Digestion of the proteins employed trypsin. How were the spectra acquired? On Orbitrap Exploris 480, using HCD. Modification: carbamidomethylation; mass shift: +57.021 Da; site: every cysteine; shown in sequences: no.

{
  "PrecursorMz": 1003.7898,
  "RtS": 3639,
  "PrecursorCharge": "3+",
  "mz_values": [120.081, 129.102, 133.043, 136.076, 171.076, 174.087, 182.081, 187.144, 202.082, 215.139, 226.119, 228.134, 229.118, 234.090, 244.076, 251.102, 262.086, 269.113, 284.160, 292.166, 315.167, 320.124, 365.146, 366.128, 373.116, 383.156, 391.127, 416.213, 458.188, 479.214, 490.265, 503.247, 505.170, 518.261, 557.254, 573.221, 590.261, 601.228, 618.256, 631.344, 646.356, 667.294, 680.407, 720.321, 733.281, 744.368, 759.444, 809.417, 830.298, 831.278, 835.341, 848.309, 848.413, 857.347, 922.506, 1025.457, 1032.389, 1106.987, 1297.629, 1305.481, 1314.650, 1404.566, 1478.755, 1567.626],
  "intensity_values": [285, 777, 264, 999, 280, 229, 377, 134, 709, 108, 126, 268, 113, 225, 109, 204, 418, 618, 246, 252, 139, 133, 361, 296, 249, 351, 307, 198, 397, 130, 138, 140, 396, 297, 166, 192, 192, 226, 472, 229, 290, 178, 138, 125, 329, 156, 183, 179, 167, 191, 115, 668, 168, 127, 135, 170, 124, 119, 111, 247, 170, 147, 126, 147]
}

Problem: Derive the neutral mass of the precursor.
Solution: In daltons, 3008.348, from (m/z − 1.00728) × 3.

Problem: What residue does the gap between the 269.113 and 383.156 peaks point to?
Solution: The difference is 114.043, which corresponds to asparagine (N), residue mass 114.043.

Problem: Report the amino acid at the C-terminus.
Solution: Tyrosine, Y.

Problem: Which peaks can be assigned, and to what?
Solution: {"133.04": "a1", "136.08": "imm(Y)", "174.09": "int NS-CO", "182.08": "y1", "187.14": "int TL-CO", "202.08": "int NS", "215.14": "int TL", "228.13": "int NL", "229.12": "int LD", "234.09": "a2", "244.08": "b2-H2O", "251.10": "y2-H2O", "262.09": "b2", "269.11": "y2", "292.17": "int YK", "315.17": "int LNS", "365.15": "y3-H2O", "366.13": "y3-NH3", "373.12": "b3-H2O", "383.16": "y3", "391.13": "b3", "416.21": "int STLN", "458.19": "int NLDD", "479.21": "y4-NH3", "505.17": "b4", "518.26": "int PSLGY", "557.25": "int PSSADV", "590.26": "a5", "601.23": "b5-NH3", "618.26": "b5", "631.34": "int PSLGYI", "667.29": "y6-NH3", "733.28": "b6", "830.30": "b7-H2O", "831.28": "b7-NH3", "848.31": "b7", "1025.46": "b19++", "1032.39": "b9", "1106.99": "b20++", "1297.63": "y12-NH3", "1305.48": "b12", "1314.65": "y12", "1404.57": "b13", "1567.63": "b14"}

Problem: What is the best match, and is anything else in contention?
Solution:
* CTENLDDPSSADVYKPSLGYISTLNSY: 0.99

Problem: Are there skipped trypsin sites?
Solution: None were missed.

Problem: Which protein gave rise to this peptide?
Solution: Cruciferin CRU4 (CRU4, P33522, Brassica napus), residues 287 to 313; number of other genes with the same peptide: 5.

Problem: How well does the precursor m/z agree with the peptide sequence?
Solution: Referenced to the computed m/z of 1003.7938, the error is -4.0 ppm.